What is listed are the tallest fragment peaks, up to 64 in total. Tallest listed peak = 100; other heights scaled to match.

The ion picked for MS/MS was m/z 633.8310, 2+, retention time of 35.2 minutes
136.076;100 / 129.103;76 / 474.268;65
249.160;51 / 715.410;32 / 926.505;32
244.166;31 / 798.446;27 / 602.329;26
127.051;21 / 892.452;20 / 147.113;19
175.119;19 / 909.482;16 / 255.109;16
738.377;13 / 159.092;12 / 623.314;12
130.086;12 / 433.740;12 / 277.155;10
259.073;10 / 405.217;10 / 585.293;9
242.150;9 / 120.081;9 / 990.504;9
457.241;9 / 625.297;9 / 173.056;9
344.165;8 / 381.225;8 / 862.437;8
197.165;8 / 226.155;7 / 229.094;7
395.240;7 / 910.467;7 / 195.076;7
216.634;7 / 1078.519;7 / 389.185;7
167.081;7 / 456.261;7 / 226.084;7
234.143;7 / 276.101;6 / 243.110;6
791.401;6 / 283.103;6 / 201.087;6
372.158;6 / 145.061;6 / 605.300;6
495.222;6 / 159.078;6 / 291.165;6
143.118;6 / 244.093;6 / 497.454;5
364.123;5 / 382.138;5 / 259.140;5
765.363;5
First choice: YIQM[Oxidation]IQPTTR
Probability correct: 0.99
PTMs: oxidation on M4; Molecular formula: C55H91N15O17S; Matched intensity: 44%; Bonds covered: 6 of 9; Measured neutral mass: 1265.647 Da; Order not shown by the fragments: Y1-I2, P7-T9
Annotation:
136.076	immonium Y
175.119	y(1)
249.160	a(2)
277.155	b(2)
389.185	IQM[Oxidation] internal
405.217	b(3)
456.261	y(4)-H2O
457.241	y(4)-NH3
474.268	y(4)
602.329	y(5)
715.410	y(6)
798.446	y(7)-CH4SO
862.437	y(7)
926.505	y(8)-CH4SO
990.504	y(8)

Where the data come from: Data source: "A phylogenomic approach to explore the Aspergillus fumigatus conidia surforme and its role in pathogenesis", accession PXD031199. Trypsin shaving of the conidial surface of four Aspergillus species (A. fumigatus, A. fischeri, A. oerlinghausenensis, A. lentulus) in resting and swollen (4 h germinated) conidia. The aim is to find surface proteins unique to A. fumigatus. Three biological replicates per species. Recorded for this sample: material: conidial surface peptides (trypsin shaving); medium: potato dextrose agar. Digest: trypsin. Source instrument: Q Exactive HF.